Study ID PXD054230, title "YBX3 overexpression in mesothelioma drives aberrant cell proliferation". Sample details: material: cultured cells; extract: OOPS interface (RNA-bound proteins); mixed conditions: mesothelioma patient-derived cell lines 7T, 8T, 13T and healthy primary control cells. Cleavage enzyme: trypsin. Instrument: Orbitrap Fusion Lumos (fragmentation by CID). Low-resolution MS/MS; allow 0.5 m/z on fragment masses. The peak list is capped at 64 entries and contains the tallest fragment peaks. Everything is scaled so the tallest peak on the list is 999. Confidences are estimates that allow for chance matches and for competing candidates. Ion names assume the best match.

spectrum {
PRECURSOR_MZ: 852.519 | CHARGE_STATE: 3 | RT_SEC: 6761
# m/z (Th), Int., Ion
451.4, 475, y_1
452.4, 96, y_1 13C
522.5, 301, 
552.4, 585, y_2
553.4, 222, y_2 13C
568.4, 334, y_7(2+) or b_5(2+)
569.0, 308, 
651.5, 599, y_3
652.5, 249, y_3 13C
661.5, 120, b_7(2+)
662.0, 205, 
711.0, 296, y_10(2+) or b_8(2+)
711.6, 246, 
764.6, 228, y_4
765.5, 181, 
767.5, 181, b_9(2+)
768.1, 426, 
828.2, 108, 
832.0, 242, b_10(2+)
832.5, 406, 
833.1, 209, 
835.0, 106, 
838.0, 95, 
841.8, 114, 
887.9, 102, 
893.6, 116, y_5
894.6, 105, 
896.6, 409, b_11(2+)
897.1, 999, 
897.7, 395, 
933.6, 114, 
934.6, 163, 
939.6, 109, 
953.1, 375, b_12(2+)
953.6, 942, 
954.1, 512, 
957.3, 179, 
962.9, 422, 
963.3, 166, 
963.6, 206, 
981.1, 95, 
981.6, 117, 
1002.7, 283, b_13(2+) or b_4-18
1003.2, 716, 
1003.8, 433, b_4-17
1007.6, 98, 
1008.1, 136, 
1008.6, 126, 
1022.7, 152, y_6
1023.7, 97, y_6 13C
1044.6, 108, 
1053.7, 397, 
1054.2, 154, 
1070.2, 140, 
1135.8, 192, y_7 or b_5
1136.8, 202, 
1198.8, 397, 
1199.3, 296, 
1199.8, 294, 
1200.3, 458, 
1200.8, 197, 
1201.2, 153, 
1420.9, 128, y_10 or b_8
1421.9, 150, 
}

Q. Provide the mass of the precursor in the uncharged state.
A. 2554.535 Da = 3 × (m/z − 1.00728).

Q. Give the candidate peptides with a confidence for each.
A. {"[+304.2071]-LIK[+304.2071]GDGEVLEEIVTK[+304.2071]": 0.99}